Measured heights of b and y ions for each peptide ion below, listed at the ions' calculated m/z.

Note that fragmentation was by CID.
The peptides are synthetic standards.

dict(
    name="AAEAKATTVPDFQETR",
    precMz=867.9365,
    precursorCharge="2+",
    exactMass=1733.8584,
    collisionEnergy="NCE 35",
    mz=[272.124, 276.167, 343.161, 372.698, 405.209, 471.256, 496.246, 528.272, 533.268, 542.293, 546.770, 597.293, 643.341, 680.336, 696.859, 730.357, 732.378, 744.389, 795.363, 796.899, 832.418, 843.457, 892.416, 940.510, 991.484, 1055.537, 1092.532, 1193.580, 1202.605, 1264.617, 1330.664, 1392.712, 1459.706, 1463.749, 1560.754],
    rel_int=[2, 1, 7, 1, 1, 5, 1, 1, 5, 13, 12, 1, 9, 26, 8, 5, 16, 13, 16, 6, 7, 47, 100, 1, 32, 11, 24, 44, 2, 44, 2, 4, 5, 1, 2],
    annotation=["b(3)", "y(2)", "b(4)", "b(8)++", "y(3)", "b(5)", "y(8)++", "b(11)++", "y(4)", "b(6)", "y(9)++", "y(10)++", "b(7)", "y(5)", "y(12)++", "b(14)++", "y(13)++", "b(8)", "y(6)", "y(14)++", "y(15)++", "b(9)", "y(7)", "b(10)", "y(8)", "b(11)", "y(9)", "y(10)", "b(12)", "y(11)", "b(13)", "y(12)", "b(14)", "y(13)", "b(15)"]
)

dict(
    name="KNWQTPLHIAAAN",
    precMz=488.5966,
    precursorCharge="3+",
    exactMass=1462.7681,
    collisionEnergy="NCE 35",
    mz=[204.098, 215.116, 243.145, 275.135, 279.145, 298.661, 329.669, 346.172, 355.203, 378.195, 403.730, 429.224, 434.737, 454.253, 459.256, 503.267, 518.283, 557.283, 559.809, 595.327, 596.315, 611.322, 630.846, 658.331, 666.365, 709.399, 755.383, 806.452, 868.468, 907.500, 1005.526, 1035.558],
    rel_int=[1, 1, 1, 1, 1, 1, 2, 1, 1, 1, 1, 1, 1, 1, 1, 1, 1, 1, 1, 3, 3, 1, 20, 3, 100, 1, 1, 1, 1, 1, 1, 1],
    annotation=["y(2)", "b(3)++", "b(2)", "y(3)", "b(4)++", "y(6)++", "b(5)++", "y(4)", "y(7)++", "b(6)++", "y(8)++", "b(3)", "b(7)++", "y(9)++", "y(5)", "b(8)++", "y(10)++", "b(4)", "b(9)++", "b(10)++", "y(6)", "y(11)++", "b(11)++", "b(5)", "b(12)++", "y(7)", "b(6)", "y(8)", "b(7)", "y(9)", "b(8)", "y(10)"]
)

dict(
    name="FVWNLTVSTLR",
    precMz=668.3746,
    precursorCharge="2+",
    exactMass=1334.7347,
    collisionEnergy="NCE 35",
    mz=[247.144, 288.179, 288.203, 389.251, 395.245, 433.223, 452.267, 476.283, 545.306, 547.266, 575.351, 594.840, 660.350, 676.399, 761.398, 789.483, 860.466, 903.526, 947.499, 1048.546, 1089.605, 1161.630, 1188.674],
    rel_int=[5, 6, 6, 14, 1, 4, 2, 34, 39, 7, 21, 7, 100, 42, 8, 12, 14, 13, 20, 3, 29, 4, 7],
    annotation=["b(2)", "y(5)++", "y(2)", "y(3)", "y(7)++", "b(3)", "y(8)++", "y(4)", "y(9)++", "b(4)", "y(5)", "y(10)++", "b(5)", "y(6)", "b(6)", "y(7)", "b(7)", "y(8)", "b(8)", "b(9)", "y(9)", "b(10)", "y(10)"]
)

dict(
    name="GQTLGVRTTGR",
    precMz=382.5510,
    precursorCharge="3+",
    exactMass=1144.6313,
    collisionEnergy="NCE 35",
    mz=[167.098, 175.119, 186.087, 232.140, 287.135, 295.672, 333.188, 345.206, 356.709, 373.717, 400.219, 407.233, 430.259, 434.236, 457.756, 480.783, 486.267, 544.812, 556.309, 590.337],
    rel_int=[1, 1, 13, 1, 3, 1, 1, 2, 1, 19, 1, 1, 18, 1, 1, 100, 1, 1, 1, 1],
    annotation=["y(3)++", "y(1)", "b(2)", "y(2)", "b(3)", "y(5)++", "y(3)", "y(6)++", "b(7)++", "y(7)++", "b(4)", "b(8)++", "y(8)++", "y(4)", "b(9)++", "y(9)++", "b(10)++", "y(10)++", "b(6)", "y(5)"]
)

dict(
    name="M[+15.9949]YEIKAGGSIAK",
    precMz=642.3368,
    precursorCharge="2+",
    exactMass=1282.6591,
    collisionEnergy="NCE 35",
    mz=[218.150, 302.177, 311.106, 331.234, 366.224, 405.197, 418.266, 422.766, 433.707, 440.149, 475.287, 477.223, 487.287, 532.309, 533.766, 553.233, 568.819, 569.284, 603.346, 681.328, 731.441, 752.365, 809.386, 844.525, 866.408, 953.440, 973.568, 1066.524, 1136.631, 1137.561],
    rel_int=[9, 1, 47, 4, 1, 1, 4, 4, 1, 76, 7, 2, 8, 48, 13, 23, 11, 11, 100, 4, 87, 14, 4, 84, 2, 15, 47, 12, 5, 22],
    annotation=["y(2)", "y(7)++", "b(2)", "y(3)", "y(8)++", "b(7)++", "y(4)", "y(9)++", "b(8)++", "b(3)", "y(5)", "b(9)++", "y(10)++", "y(6)", "b(10)++", "b(4)", "y(11)++", "b(11)++", "y(7)", "b(5)", "y(8)", "b(6)", "b(7)", "y(9)", "b(8)", "b(9)", "y(10)", "b(10)", "y(11)", "b(11)"]
)

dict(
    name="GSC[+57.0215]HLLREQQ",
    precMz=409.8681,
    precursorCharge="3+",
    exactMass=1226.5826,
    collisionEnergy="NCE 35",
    mz=[145.061, 147.076, 221.579, 275.135, 278.121, 305.091, 334.663, 337.185, 393.727, 404.178, 412.713, 442.150, 462.257, 477.235, 541.264, 542.272, 555.234, 560.279, 585.788, 668.318, 673.363, 786.447, 953.462],
    rel_int=[9, 10, 1, 1, 2, 1, 10, 1, 2, 56, 1, 2, 2, 7, 100, 74, 2, 7, 1, 1, 1, 1, 1],
    annotation=["b(2)", "y(1)", "b(4)++", "y(2)", "b(5)++", "b(3)", "b(6)++", "y(5)++", "y(6)++", "y(3)", "b(7)++", "b(4)", "y(7)++", "b(8)++", "b(9)++", "y(8)++", "b(5)", "y(4)", "y(9)++", "b(6)", "y(5)", "y(6)", "b(8)"]
)

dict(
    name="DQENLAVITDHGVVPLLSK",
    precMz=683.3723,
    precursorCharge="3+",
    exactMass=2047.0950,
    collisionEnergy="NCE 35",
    mz=[234.145, 244.093, 279.186, 347.229, 373.135, 406.766, 460.313, 475.295, 487.178, 532.809, 557.366, 583.332, 600.262, 618.796, 639.874, 656.434, 689.409, 724.927, 746.376, 755.503, 770.368, 781.469, 794.902, 812.524, 838.491, 883.452, 903.012, 907.986, 949.583, 951.502, 984.500, 1064.610, 1099.527, 1165.658, 1278.742, 1448.847, 1491.744],
    rel_int=[1, 7, 1, 1, 4, 1, 1, 3, 2, 3, 4, 20, 9, 1, 19, 3, 6, 33, 1, 1, 4, 18, 1, 3, 43, 2, 100, 1, 1, 1, 1, 1, 1, 1, 1, 1, 1],
    annotation=["y(2)", "b(2)", "y(5)++", "y(3)", "b(3)", "y(8)++", "y(4)", "y(9)++", "b(4)", "y(10)++", "y(5)", "y(11)++", "b(5)", "b(11)++", "y(12)++", "y(6)", "y(13)++", "y(14)++", "b(14)++", "y(7)", "b(7)", "y(15)++", "b(15)++", "y(8)", "y(16)++", "b(8)", "y(17)++", "b(17)++", "y(9)", "b(18)++", "b(9)", "y(10)", "b(10)", "y(11)", "y(12)", "y(14)", "b(14)"]
)

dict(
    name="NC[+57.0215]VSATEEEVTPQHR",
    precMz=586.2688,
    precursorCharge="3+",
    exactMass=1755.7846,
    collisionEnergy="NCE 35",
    mz=[175.119, 269.148, 275.081, 312.178, 319.672, 369.206, 374.149, 440.236, 461.181, 498.249, 532.218, 537.289, 562.770, 613.294, 633.266, 638.337, 648.813, 692.329, 737.405, 741.863, 762.309, 791.844, 821.878, 866.448, 891.351, 1020.394, 1119.462, 1220.510],
    rel_int=[1, 2, 14, 2, 2, 3, 8, 3, 3, 4, 5, 10, 3, 11, 1, 6, 9, 71, 1, 100, 2, 2, 3, 1, 1, 2, 1, 1],
    annotation=["y(1)", "y(4)++", "b(2)", "y(2)", "y(5)++", "y(6)++", "b(3)", "y(3)", "b(4)", "y(8)++", "b(5)", "y(4)", "y(9)++", "y(10)++", "b(6)", "y(5)", "y(11)++", "y(12)++", "y(6)", "y(13)++", "b(7)", "b(14)++", "y(14)++", "y(7)", "b(8)", "b(9)", "b(10)", "b(11)"]
)